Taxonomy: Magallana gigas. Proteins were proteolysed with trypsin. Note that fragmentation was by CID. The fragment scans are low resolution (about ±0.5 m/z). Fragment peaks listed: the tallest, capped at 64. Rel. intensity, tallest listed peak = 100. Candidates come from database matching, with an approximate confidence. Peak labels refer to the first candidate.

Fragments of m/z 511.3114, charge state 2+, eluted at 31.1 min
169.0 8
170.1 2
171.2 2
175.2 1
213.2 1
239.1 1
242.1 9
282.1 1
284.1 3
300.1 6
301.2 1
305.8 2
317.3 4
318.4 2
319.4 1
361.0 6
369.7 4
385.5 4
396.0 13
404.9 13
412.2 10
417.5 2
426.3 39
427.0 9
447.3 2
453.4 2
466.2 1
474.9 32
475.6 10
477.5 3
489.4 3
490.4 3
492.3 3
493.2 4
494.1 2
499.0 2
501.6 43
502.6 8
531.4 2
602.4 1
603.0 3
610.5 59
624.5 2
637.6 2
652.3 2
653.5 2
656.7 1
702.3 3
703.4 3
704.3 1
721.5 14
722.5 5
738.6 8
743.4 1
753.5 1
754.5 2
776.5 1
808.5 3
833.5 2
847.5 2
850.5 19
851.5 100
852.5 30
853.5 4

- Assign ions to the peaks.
  284.1 -> b3, 385.5 -> y3, 412.2 -> b4, 426.3 -> y7(2+), 492.3 -> b5-17, 610.5 -> y5, 637.6 -> b6, 721.5 -> y6-17, 722.5 -> y6-17 iso1, 738.6 -> y6, 847.5 -> b8, 851.5 -> y7, 852.5 -> y7 iso1

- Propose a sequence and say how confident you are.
  AVLQPQPIR [near certain]

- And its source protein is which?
  Ras-related C3 botulinum toxin substrate 2 (CGI_10021938, K1Q8Z8), residues 178 to 186 (not unique: other genes encoding it, 1).

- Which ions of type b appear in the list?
  b3, b4, b6 and b8.